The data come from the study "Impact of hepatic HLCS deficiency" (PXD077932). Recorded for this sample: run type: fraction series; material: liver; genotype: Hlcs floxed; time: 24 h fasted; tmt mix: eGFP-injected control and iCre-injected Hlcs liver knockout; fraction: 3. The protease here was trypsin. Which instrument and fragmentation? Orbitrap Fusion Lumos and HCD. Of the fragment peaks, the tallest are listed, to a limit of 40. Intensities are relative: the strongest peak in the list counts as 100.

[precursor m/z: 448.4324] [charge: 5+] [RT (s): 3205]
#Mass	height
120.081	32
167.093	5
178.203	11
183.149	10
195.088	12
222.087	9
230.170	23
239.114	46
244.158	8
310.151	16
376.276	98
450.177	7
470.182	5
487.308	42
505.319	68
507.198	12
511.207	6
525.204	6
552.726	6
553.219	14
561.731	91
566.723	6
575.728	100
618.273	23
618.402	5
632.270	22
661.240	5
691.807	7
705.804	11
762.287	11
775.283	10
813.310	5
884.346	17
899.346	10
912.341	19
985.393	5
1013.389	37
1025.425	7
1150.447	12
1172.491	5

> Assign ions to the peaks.
376.276 -> y1, 505.319 -> y2, 618.402 -> y3, 239.114 -> b2, 310.151 -> b3, 470.182 -> b4, 762.287 -> b6, 899.346 -> b7, 450.177 -> b7²⁺, 1013.389 -> b8, 507.198 -> b8²⁺, 1150.447 -> b9, 575.728 -> b9²⁺, 632.270 -> b10²⁺, 705.804 -> b11²⁺, 487.308 -> y2-H2O, 244.158 -> y2-H2O²⁺, 566.723 -> b9-H2O²⁺, 985.393 -> a8, 120.081 -> Imm-F, 230.170 -> cleaved tag

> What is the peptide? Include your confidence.
THAC(cam)YEHNHIFPLLEK(tmt)
Confidence: 0.99

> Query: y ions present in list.
y1, y2 and y3.

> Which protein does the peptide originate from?
Phenylalanine-4-hydroxylase (Pah, P16331), residues 200 to 215.

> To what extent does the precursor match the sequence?
Since the calculated m/z is 448.4324, the error works out to +0.1 ppm.

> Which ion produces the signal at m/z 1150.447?
m/z 1150.447 is identified as b9, representing the first 9 residues (THACYEHNH), charge 1+.